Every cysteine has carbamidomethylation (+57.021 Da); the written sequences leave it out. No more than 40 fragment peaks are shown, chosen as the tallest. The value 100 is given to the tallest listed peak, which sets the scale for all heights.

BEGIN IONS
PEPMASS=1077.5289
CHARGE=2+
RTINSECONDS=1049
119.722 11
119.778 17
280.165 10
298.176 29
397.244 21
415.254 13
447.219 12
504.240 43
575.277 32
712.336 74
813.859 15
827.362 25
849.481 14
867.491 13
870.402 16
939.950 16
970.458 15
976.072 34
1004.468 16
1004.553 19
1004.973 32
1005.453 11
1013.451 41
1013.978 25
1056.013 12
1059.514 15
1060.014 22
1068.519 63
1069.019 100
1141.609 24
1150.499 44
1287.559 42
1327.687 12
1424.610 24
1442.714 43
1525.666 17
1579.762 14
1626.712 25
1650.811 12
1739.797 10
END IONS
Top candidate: LTTVLTTHHHWDHAGGNEK (0.99)
Elemental formula: C94H140N30O29
Theoretical neutral mass: 2153.0402 Da
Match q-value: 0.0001
Protein match: Hydroxyacylglutathione hydrolase, mitochondrial (HAGH, Q16775)
Residues: 95-113
Taxon: Homo sapiens
Neutral mass: 2153.043 Da
Fragment assignments: y(4) at 447.219 | y(5) at 504.240 | y(6) at 575.277 | y(7) at 712.336 | y(8) at 827.362 | y(9) at 1013.451 | y(10) at 1150.499 | y(11) at 1287.559 | y(12) at 1424.610 | y(13) at 1525.666 | y(14) at 1626.712 | y(14)^2 at 813.859 | y(15) at 1739.797 | y(15)^2 at 870.402 | y(17)^2 at 970.458 | b(4) at 415.254 | b(8) at 867.491 | b(9) at 1004.553 | b(10) at 1141.609 | b(11) at 1327.687 | b(12) at 1442.714 | b(13) at 1579.762 | b(14) at 1650.811 | b(17)^2 at 939.950 | b(18)^2 at 1004.468 | b(3)-18 at 298.176 | b(4)-18 at 397.244 | b(8)-18 at 849.481 | parent-18^2 at 1068.519 | parent-17^2 at 1069.019 | b(18)^2 isotope at 1004.973

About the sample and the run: The sample derives from Homo sapiens. Proteins were cut into peptides with trypsin. The fragmentation method was HCD, and the measurements were made on Q Exactive.